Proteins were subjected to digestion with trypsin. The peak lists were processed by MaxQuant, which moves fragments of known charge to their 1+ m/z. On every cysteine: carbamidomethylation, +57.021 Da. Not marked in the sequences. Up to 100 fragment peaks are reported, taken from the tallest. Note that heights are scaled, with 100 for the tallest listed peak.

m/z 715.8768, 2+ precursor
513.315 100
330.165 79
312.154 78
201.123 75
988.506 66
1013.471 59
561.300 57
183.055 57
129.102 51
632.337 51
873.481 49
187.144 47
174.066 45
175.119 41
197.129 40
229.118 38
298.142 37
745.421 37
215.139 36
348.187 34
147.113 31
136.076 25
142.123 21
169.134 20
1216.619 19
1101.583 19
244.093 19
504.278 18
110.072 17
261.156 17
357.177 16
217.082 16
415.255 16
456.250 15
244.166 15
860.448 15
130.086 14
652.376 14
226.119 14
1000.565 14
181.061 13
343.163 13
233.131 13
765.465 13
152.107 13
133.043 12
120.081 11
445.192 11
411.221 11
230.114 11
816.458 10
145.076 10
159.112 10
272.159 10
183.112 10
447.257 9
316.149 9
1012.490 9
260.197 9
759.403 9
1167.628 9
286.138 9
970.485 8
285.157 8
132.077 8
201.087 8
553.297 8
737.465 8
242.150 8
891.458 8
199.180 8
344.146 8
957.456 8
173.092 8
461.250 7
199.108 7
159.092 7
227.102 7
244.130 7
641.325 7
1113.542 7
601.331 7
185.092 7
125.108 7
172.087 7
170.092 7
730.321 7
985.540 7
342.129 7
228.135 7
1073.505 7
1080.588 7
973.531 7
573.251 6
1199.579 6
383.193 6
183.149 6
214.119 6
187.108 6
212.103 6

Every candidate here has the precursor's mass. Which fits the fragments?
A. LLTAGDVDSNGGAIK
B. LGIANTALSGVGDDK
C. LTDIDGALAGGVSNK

Final answer: C, LTDIDGALAGGVSNK. Matched b and y ions stand at 3 for A, 1 for B and 15 for C.

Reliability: almost certain, 99%
Peak labels: y1 at 147.113; y2 at 261.156; y3 at 348.187; y4 at 447.257; y5 at 504.278; y6 at 561.300; y7 at 632.337; y8 at 745.421; y9 at 816.458; y10 at 873.481; y11 at 988.506; y12 at 1101.583; y13 at 1216.619; b2 at 215.139; b3 at 330.165; y1-H2O at 129.102; y1-NH3 at 130.086; y2-NH3 at 244.130; b2-H2O at 197.129; b3-H2O at 312.154; a2 at 187.144; int(GGV) at 214.119; int(GAL) at 242.150; int(DGA) at 244.093; int(AGGV) at 285.157; int(IDG) at 286.138; int(DID) at 344.146; int(IDGA) at 357.177; int(TDID) at 445.192